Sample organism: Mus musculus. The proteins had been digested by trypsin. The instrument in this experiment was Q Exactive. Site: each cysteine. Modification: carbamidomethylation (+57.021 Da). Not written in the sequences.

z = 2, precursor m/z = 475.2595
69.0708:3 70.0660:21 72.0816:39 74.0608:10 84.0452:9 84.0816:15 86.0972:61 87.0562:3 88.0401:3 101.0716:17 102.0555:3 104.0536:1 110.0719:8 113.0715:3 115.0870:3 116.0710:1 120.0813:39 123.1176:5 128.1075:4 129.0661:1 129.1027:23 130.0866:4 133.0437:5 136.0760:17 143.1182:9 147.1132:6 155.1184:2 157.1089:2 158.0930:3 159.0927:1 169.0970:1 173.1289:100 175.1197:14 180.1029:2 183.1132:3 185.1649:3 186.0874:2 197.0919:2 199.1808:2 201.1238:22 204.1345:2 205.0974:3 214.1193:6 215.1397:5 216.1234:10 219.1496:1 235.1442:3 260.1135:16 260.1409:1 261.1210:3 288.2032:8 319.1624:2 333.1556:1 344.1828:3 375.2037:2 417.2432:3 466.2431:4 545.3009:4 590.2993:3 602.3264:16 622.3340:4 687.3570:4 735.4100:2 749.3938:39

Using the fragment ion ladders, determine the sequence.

For precursor m/z 475.2595 and charge 2+: neutral mass 948.504 Da.

y series, reading in from the C-terminus, initial value water plus a proton (19.018):
y1 175.1197: +156.1019 = R
y2 288.2032: +113.0835 = L/I
y3 417.2432: +129.0400 = E
y4 545.3009: +128.0577 = Q
y5 602.3264: +57.0255 = G
y6 749.3938: +147.0674 = F
Last y ion to MH+: 200.12 = a gap, perhaps L/I + S, or T + V

Reading, N- to C-terminus: [200.12]FGQELR (unresolved stretches are given as masses). L = Leu or Ile.

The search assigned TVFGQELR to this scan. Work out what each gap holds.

TV accounts for the 200.12 gap (calc. 200.116).
The peptide's calculated mass is 948.503 Da.

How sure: very high
Peak identities:
imm. V 72.0816
a1 74.0608
imm. E-H2O 84.0452
imm. L/I 86.0972
imm. Q 101.0716
imm. E 102.0555
imm. F 120.0813
y1-H2O 157.1089
y1-NH3 158.0930
a2 173.1289
y1 175.1197
b2-H2O 183.1132
int. GQ 186.0874
b2 201.1238
int. FG 205.0974
y2 288.2032
int. FGQ 333.1556
y6^2+ 375.2037
y3 417.2432
y4 545.3009
y5 602.3264
y6 749.3938